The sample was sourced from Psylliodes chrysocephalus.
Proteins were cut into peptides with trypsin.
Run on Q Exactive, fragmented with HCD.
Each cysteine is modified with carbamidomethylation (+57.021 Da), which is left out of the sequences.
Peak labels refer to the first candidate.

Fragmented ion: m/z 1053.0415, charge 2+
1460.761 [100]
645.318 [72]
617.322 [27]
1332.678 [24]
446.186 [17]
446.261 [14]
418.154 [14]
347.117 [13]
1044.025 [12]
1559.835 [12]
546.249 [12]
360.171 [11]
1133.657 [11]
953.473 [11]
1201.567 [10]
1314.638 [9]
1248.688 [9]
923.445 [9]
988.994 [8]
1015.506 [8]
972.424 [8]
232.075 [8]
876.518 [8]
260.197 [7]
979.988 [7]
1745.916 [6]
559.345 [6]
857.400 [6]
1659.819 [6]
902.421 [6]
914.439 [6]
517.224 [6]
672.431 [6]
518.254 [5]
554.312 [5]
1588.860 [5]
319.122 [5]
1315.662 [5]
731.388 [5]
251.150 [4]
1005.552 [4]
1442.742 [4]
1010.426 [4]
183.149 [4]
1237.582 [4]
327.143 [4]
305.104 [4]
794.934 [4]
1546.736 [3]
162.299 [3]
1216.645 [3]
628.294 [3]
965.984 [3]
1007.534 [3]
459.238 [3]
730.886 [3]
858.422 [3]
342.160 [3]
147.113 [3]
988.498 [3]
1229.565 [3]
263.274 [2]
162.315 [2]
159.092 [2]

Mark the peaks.
147.11 is y1 +K; 260.20 is y2 +I; 446.26 is y4 +GE; 559.35 is y5 +L; 672.43 is y6 +L; 876.52 is y8 +GF; 1005.55 is y9 +E; 1133.66 is y10 +K; 1248.69 is y11 +D; 1460.76 is y13 +PD; 730.89 is y13²⁺; 1559.84 is y14 +V; 1745.92 is y15 +W; 953.47 is y16²⁺ +C; 988.99 is y17²⁺ +A; 360.17 is b3 +KAC; 546.25 is b4 +W; 645.32 is b5 +V; 857.40 is b7 +PD; 972.42 is b8 +D; 1229.57 is b10 +KE; 1546.74 is b13 +GFL; 1659.82 is b14 +L; 923.45 is b16²⁺ +GE; 979.99 is b17²⁺ +I; 1442.74 is y13-H2O; 342.16 is b3-H2O; 628.29 is b5-NH3; 914.44 is b16-H2O²⁺; 518.25 is a4; 617.32 is a5; 1201.57 is a10; 1044.03 is precursor-H2O²⁺; 232.08 is internal-AC; 319.12 is internal-CW-CO; 347.12 is internal-CW; 418.15 is internal-ACW; 446.19 is internal-CWV; 517.22 is internal-ACWV; 159.09 is imm(W); 731.39 is y13²⁺+i

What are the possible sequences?
KACWVPDDKEGFLLGEIK (99%)